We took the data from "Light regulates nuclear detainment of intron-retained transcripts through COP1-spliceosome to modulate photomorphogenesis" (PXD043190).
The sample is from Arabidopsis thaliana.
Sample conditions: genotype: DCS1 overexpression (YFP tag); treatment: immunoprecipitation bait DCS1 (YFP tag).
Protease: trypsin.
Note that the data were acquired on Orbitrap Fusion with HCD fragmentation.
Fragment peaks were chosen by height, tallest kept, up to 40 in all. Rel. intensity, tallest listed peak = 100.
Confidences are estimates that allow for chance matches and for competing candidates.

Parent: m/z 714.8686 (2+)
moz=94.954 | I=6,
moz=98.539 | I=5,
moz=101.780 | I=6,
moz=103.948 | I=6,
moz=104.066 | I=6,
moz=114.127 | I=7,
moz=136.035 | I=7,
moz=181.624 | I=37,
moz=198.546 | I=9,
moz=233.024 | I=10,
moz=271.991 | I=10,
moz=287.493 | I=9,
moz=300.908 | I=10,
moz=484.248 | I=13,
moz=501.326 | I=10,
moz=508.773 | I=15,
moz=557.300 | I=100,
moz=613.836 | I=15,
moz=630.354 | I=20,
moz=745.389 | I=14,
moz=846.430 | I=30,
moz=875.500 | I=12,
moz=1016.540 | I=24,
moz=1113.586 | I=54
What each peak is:
y5: 630.354
y6: 745.389
y7: 846.430
y9: 1016.540
y9²⁺: 508.773
y10: 1113.586
y10²⁺: 557.300
y11²⁺: 613.836
Candidates, best first:
  SDLPGLTDTEKPR (confidence 99%)
Modified residues: none
Share of listed intensity explained: 63%
Bond coverage: 6 of 12
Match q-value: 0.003
Source protein: Small ribosomal subunit protein eS6y (RPS6B, P51430)
Protein's organism: Arabidopsis thaliana
Neutral mass: 1427.723 Da
Residues whose order the peaks leave open: S1-D2, G5-L6, T9-R13